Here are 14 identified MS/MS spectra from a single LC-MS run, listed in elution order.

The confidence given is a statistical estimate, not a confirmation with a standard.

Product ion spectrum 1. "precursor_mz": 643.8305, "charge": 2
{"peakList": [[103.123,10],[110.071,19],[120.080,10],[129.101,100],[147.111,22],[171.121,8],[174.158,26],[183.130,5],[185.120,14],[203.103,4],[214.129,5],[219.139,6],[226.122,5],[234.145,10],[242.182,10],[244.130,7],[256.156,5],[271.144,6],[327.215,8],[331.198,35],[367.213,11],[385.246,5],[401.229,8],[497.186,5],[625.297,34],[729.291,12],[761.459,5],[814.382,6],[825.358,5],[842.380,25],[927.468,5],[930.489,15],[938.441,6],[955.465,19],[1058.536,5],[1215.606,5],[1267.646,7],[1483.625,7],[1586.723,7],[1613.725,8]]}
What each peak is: 147.111 = y1 | 234.145 = y2 | 331.198 = y3 | 761.459 = y7 | 729.291 = b7 | 842.380 = b8 | 955.465 = b9 | 129.101 = y1-H2O | 825.358 = b8-NH3 | 938.441 = b9-NH3 | 814.382 = a8 | 927.468 = a9 | 110.071 = immonium H | 120.080 = immonium F
Peptide matches:
1. DTGNHGFLLPSK isolated at M+1: firm
Chemical formula: C57H88N16O18
Theoretical neutral mass: 1284.6463 Da
Measured neutral mass: 1285.646 Da (M+1 peak)
Residues the ladder does not order: D1-H5, G6-F7

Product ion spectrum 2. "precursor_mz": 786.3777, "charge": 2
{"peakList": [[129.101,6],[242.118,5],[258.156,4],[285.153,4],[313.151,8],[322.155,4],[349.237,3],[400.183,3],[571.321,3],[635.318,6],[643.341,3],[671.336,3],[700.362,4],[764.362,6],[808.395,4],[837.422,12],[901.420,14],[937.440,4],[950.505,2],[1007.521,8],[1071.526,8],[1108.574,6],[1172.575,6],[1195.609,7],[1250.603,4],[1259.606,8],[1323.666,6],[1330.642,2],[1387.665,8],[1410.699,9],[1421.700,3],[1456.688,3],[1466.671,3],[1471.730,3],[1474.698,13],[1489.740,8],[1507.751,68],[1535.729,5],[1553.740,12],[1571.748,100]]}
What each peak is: 322.155 = y2 | 635.318 = y5 | 764.362 = y6 | 901.420 = y7 | 1071.526 = y9 | 1172.575 = y10 | 1259.606 = y11 | 1330.642 = y12 | 1387.665 = y13 | 1474.698 = y14 | 313.151 = b4 | 400.183 = b5 | 671.336 = b8 | 808.395 = b9 | 937.440 = b10 | 1250.603 = b13 | 258.156 = y2-CH4SO | 571.321 = y5-CH4SO | 700.362 = y6-CH4SO | 837.422 = y7-CH4SO | 950.505 = y8-CH4SO | 1108.574 = y10-CH4SO | 1195.609 = y11-CH4SO | 1323.666 = y13-CH4SO | 1410.699 = y14-CH4SO | 1456.688 = y14-H2O | 643.341 = a8 | 1571.748 = p
Peptide matches:
1. PSGASTGIHEALEM(+15.99)R: firm
Chemical formula: C64H106N20O24S
Theoretical neutral mass: 1570.7410 Da
Precursor mass error: -0.1 ppm
Measured neutral mass: 1570.741 Da
Residues the ladder does not order: G7-I8, A11-E13, M14-R15

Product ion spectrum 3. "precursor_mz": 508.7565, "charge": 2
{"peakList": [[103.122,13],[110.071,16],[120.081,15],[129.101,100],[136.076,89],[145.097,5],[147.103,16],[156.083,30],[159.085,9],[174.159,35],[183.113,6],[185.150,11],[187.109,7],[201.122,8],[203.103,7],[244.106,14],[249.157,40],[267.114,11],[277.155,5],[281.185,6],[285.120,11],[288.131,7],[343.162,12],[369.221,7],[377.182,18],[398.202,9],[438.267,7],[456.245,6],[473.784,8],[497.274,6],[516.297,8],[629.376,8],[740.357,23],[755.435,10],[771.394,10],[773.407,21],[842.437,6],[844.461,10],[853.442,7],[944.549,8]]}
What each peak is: 285.120 = y2 | 398.202 = y3 | 497.274 = y4 | 740.357 = y6 | 853.442 = y7 | 277.155 = b2 | 249.157 = a2 | 343.162 = internal DQV | 456.245 = internal LDQV | 110.071 = immonium H | 136.076 = immonium Y
Peptide matches:
1. YLDQVLEH: good
Chemical formula: C46H69N11O15
Theoretical neutral mass: 1015.4975 Da
Precursor mass error: +1.0 ppm
Measured neutral mass: 1015.498 Da
Residues the ladder does not order: D3-Q4, E7-H8

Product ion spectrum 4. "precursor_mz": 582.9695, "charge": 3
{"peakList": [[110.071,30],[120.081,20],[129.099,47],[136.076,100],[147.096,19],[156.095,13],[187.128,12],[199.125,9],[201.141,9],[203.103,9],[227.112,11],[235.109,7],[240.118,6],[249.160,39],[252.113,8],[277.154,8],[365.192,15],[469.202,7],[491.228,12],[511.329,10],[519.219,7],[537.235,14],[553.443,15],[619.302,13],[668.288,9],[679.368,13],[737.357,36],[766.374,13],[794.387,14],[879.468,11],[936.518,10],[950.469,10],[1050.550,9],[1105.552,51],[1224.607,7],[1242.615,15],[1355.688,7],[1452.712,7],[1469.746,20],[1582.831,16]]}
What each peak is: 619.302 = y5 | 766.374 = y6 | 879.468 = y7 | 1105.552 = y9 | 1242.615 = y10 | 1469.746 = y12 | 1582.831 = y13 | 277.154 = b2 | 1224.607 = y10-H2O | 1452.712 = y12-NH3 | 249.160 = a2 | 235.109 = internal FS | 365.192 = internal LNH | 110.071 = immonium H | 120.081 = immonium F | 136.076 = immonium Y
Peptide matches:
1. YLLNHPEIFSEQQK isolated at M+1: firm
Chemical formula: C80H120N20O24
Theoretical neutral mass: 1744.8784 Da
Measured neutral mass: 1745.887 Da (M+1 peak)
Residues the ladder does not order: L3-N4, P6-E7, S10-K14

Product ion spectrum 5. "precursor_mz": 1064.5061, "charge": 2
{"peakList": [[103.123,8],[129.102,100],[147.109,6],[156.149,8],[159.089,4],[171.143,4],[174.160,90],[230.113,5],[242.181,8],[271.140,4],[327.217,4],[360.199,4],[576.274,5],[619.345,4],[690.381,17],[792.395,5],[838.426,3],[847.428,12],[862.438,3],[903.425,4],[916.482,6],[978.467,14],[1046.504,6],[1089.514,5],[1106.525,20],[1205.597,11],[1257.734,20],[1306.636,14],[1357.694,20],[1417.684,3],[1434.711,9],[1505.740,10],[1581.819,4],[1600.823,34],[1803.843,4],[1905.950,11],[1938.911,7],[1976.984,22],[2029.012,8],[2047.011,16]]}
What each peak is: 360.199 = y3 | 576.274 = y5 | 847.428 = y8 | 978.467 = y9 | 1106.525 = y10 | 1205.597 = y11 | 1306.636 = y12 | 1434.711 = y13 | 1505.740 = y14 | 1905.950 = y18 | 1417.684 = y13-NH3 | 903.425 = b9-H2O
Peptide matches:
1. YGLTGEAQTVQMGTLSEGQR isolated at M+2: good
Chemical formula: C88H144N26O33S
Theoretical neutral mass: 2125.0110 Da
Measured neutral mass: 2126.998 Da (M+2 peak)
Residues the ladder does not order: Y1-G2, L3-E6, G13-L15, S16-E17, G18-R20

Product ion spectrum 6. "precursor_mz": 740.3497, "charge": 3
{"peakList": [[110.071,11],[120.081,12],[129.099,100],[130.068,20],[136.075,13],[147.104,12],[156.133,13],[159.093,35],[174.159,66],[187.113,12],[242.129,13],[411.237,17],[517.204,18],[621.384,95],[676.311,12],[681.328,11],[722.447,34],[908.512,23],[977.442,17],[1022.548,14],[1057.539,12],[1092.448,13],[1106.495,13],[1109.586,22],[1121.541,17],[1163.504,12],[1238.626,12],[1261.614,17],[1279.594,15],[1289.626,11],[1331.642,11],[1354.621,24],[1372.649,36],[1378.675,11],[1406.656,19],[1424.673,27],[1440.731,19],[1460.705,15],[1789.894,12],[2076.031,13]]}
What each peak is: 621.384 = y5 | 908.512 = y7 | 1022.548 = y8 | 1109.586 = y9 | 1238.626 = y10 | 1440.731 = y12 | 1789.894 = y15 | 1092.448 = b11-H2O | 517.204 = internal ESNW | 110.071 = immonium H | 136.075 = immonium Y | 159.093 = immonium W
Peptide matches:
1. GN(+0.98)GAEYSVTTESNWTPIHVR: good
Chemical formula: C96H143N27O34
Theoretical neutral mass: 2218.0291 Da
Precursor mass error: -0.8 ppm
Measured neutral mass: 2218.027 Da
Residues the ladder does not order: G1-E5, Y6-V8, W14-T15, P16-R20

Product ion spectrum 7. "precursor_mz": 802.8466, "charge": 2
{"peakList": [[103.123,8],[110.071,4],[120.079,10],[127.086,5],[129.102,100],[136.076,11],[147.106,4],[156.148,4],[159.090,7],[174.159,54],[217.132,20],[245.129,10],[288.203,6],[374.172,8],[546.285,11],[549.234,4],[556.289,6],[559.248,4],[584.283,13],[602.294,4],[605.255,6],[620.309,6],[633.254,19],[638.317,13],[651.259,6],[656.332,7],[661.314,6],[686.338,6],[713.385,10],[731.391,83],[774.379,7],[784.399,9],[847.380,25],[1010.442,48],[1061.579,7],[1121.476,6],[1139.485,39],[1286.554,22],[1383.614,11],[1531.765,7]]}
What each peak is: 288.203 = y2 | 546.285 = y4 | 661.314 = y5 | 847.380 = y7 | 1010.442 = y8 | 1139.485 = y9 | 1286.554 = y10 | 1383.614 = y11 | 1121.476 = y9-H2O | 374.172 = internal PFE | 120.079 = immonium F | 136.076 = immonium Y
Peptide matches:
1. YGPFEYDADEELR isolated at M+1: firm
Chemical formula: C72H98N16O26
Theoretical neutral mass: 1602.6838 Da
Measured neutral mass: 1603.679 Da (M+1 peak)
Residues the ladder does not order: Y1-G2, D7-A8, L12-R13

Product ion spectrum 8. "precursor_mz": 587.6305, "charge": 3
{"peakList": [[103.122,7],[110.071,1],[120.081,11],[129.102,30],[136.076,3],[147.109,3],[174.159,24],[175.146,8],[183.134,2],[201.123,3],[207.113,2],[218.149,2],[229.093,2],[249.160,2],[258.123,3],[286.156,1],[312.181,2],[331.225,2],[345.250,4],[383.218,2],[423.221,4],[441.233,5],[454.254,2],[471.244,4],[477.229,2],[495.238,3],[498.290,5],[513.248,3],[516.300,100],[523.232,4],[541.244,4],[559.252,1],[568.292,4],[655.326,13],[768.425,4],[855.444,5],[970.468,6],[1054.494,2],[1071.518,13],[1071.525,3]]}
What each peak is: 312.181 = y2 | 383.218 = y3 | 454.254 = y4 | 568.292 = y5 | 655.326 = y6 | 768.425 = y7 | 855.444 = y8 | 970.468 = y9 | 1071.518 = y10 | 201.123 = b2 | 477.229 = y9-NH3++ | 1054.494 = y10-NH3 | 559.252 = b5-NH3 | 110.071 = immonium H | 120.081 = immonium F
Peptide matches:
1. LSFNNITDSISNAAHR isolated at M+1: firm
Chemical formula: C74H118N24O26
Theoretical neutral mass: 1758.8649 Da
Measured neutral mass: 1759.870 Da (M+1 peak)
Residues the ladder does not order: L1-S2, F3-I6, H15-R16

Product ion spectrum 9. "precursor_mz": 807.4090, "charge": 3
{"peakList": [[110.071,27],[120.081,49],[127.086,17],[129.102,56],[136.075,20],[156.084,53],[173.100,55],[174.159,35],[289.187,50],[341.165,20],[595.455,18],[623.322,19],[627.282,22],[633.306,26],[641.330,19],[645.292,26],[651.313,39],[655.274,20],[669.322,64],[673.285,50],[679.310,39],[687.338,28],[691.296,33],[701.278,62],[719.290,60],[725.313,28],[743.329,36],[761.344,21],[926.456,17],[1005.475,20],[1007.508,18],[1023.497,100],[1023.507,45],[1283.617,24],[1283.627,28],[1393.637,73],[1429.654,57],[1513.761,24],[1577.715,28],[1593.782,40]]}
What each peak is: 926.456 = y8 | 1023.497 = y9 | 633.306 = y11++ | 1007.508 = b9 | 1283.627 = b11 | 129.102 = y1-H2O | 1005.475 = y9-H2O | 110.071 = immonium H | 120.081 = immonium F | 136.075 = immonium Y
Peptide matches:
1. LEHGDKVDIFEIPETGEYSIK isolated at M+1: good
Chemical formula: C109H167N25O37
Theoretical neutral mass: 2418.1955 Da
Measured neutral mass: 2419.205 Da (M+1 peak)
Residues the ladder does not order: L1-I9, E14-K21

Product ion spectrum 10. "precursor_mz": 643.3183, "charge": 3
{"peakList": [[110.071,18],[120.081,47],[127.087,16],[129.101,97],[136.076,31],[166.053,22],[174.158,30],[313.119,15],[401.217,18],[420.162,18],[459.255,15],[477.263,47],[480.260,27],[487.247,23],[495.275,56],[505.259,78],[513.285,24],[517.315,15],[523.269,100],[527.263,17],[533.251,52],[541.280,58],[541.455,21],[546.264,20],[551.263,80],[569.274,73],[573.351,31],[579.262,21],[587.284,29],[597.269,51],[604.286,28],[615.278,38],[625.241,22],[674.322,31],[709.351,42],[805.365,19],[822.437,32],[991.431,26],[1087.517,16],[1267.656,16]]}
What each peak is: 546.264 = y4 | 674.322 = y5 | 805.365 = y6 | 991.431 = y8 | 709.351 = b6 | 822.437 = b7 | 459.255 = b8-H2O++ | 110.071 = immonium H
Peptide matches:
1. SEHILEIIDAMQQENR isolated at M+2: good
Chemical formula: C80H132N24O29S
Theoretical neutral mass: 1924.9313 Da
Measured neutral mass: 1926.933 Da (M+2 peak)
Residues the ladder does not order: S1-E6, D9-A10, Q13-R16

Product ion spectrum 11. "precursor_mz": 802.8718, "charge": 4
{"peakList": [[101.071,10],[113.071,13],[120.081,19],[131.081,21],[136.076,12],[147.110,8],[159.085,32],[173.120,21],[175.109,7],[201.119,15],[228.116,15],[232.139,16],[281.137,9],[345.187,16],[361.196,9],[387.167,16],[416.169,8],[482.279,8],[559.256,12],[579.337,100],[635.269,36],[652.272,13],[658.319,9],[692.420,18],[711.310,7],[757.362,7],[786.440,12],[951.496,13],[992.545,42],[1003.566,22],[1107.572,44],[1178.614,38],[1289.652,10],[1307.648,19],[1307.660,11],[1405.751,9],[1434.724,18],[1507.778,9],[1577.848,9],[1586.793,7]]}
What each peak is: 232.139 = y2 | 482.279 = y4 | 579.337 = y5 | 692.420 = y6 | 992.545 = y8 | 1107.572 = y9 | 1178.614 = y10 | 1307.648 = y11 | 1507.778 = y13 | 1289.652 = y11-H2O | 131.081 = a2 | 101.071 = immonium Q | 120.081 = immonium F | 136.076 = immonium Y
Peptide matches:
1. GTSDDTFYDHYSQLATVEAN(+0.98)WNLPHLGR: good
Chemical formula: C142H202N38O48
Theoretical neutral mass: 3207.4534 Da
Precursor mass error: +1.5 ppm
Measured neutral mass: 3207.458 Da
Residues the ladder does not order: G1-A15, T16-V17, W21-N22, H25-L26, G27-R28

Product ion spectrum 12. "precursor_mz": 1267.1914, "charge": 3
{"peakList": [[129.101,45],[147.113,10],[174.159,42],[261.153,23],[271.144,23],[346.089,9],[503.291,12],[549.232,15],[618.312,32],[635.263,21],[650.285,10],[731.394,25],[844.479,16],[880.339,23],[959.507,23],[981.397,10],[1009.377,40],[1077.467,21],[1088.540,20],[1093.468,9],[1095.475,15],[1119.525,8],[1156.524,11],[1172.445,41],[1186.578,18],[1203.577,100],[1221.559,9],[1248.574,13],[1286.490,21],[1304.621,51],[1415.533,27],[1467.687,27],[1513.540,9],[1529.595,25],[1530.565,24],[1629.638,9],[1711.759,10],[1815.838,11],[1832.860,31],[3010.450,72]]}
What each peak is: 147.113 = y1 | 261.153 = y2 | 503.291 = y4 | 618.312 = y5 | 731.394 = y6 | 844.479 = y7 | 959.507 = y8 | 1088.540 = y9 | 1203.577 = y10 | 1304.621 = y11 | 1467.687 = y12 | 1711.759 = y14 | 650.285 = b5 | 880.339 = b7 | 1009.377 = b8 | 1172.445 = b9 | 1286.490 = b10 | 1415.533 = b11 | 1530.565 = b12 | 1629.638 = b13 | 129.101 = y1-H2O | 1513.540 = b12-NH3 | 981.397 = a8 | 346.089 = internal DDD
Peptide matches:
1. SRYDQDDEYNEDVDDDLDEYTDEDLLDEINK isolated at M+1: firm
Chemical formula: C157H228N38O72
Theoretical neutral mass: 3797.5348 Da
Measured neutral mass: 3798.552 Da (M+1 peak)
Residues the ladder does not order: S1-Q5, D14-L17, D18-E19, E28-I29

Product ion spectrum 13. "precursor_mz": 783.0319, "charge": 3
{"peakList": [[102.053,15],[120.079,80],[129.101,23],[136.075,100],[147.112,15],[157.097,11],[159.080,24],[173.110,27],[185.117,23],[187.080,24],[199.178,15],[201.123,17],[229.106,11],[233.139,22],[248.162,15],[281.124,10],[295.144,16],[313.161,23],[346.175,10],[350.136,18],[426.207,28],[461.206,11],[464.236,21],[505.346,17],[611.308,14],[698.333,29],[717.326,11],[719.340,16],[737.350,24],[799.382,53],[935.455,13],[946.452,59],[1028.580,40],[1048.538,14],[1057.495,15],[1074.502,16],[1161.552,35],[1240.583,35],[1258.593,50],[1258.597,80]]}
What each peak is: 147.112 = y1 | 248.162 = y2 | 464.236 = y4 | 611.308 = y5 | 698.333 = y6 | 799.382 = y7 | 946.452 = y8 | 1074.502 = y9 | 1161.552 = y10 | 1258.597 = y11 | 350.136 = b3 | 129.101 = y1-H2O | 1057.495 = y9-NH3 | 1240.583 = y11-H2O | 201.123 = internal SL | 120.079 = immonium F | 136.075 = immonium Y
Peptide matches:
1. GEYFDYSLLPSQFTSFSETK isolated at M+1: firm
Chemical formula: C109H152N22O36
Theoretical neutral mass: 2345.0740 Da
Measured neutral mass: 2346.074 Da (M+1 peak)
Residues the ladder does not order: G1-Y3, F4-L9, S17-E18

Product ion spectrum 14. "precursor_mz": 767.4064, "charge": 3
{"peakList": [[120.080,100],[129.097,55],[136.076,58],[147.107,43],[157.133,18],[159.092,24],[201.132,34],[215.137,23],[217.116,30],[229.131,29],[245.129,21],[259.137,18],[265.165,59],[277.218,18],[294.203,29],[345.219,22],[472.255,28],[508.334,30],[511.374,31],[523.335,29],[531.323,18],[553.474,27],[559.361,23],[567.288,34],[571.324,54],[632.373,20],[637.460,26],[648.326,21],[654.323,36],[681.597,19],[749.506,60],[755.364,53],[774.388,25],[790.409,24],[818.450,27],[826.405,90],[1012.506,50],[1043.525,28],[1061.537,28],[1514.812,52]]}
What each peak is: 567.288 = y5 | 654.323 = y6 | 755.364 = y7 | 826.405 = y8 | 1012.506 = y10 | 245.129 = b2 | 774.388 = b7 | 1061.537 = b10 | 1043.525 = b10-H2O | 120.080 = immonium F
Peptide matches:
1. FPPSLTMLSSILSVATSGFTSR isolated at M+1: good
Chemical formula: C103H167N25O32S
Theoretical neutral mass: 2298.1930 Da
Measured neutral mass: 2299.197 Da (M+1 peak)
Residues the ladder does not order: F1-P2, P3-M7, L8-S10, S13-V14, G18-R22

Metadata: For digestion, trypsin was used.